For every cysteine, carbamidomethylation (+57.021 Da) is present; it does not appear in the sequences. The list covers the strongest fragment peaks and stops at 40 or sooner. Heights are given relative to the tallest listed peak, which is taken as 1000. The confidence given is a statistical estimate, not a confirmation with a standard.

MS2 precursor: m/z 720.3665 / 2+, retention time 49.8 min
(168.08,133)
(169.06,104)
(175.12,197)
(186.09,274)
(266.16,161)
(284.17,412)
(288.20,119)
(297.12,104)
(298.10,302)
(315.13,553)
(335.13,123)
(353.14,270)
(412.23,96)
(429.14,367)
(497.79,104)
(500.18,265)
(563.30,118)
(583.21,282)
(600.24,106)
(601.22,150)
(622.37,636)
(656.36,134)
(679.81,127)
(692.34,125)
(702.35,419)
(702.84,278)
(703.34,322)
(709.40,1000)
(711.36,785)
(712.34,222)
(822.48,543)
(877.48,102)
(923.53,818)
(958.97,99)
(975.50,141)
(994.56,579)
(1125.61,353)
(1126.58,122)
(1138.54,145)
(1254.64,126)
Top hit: QGEMATISPLQHK
Match confidence: 99%
Modifications: none
Calculated mass: 1438.7238 Da
Precursor error: -3.7 ppm
Explained intensity: 70%
Cleavages seen: 9 of 12
Precursor neutral mass: 1438.718 Da
Order taken from the database: Q1-G2, P9-L10, H12-K13
Matched peaks: 168.08 b2-18, 169.06 b2-17, 186.09 b2, 266.16 y2-18, 284.17 y2, 297.12 b3-18, 298.10 b3-17, 315.13 b3, 412.23 y3, 429.14 b4-17, 497.79 y9^2, 500.18 b5-17, 600.24 b6-18, 601.22 b6-17, 622.37 y5, 709.40 y6, 711.36 precursor-18^2, 822.48 y7, 923.53 y8, 994.56 y9, 1125.61 y10, 1254.64 y11

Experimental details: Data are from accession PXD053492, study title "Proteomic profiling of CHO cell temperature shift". The sample is from Cricetulus griseus. Sample conditions: strain: CHO-K1 (monoclonal antibody producing); material: cells; medium: SFM-II; treatment: 37 °C (no shift). Digestion enzyme: trypsin. The instrument in this experiment was Orbitrap Eclipse; ions were fragmented by HCD.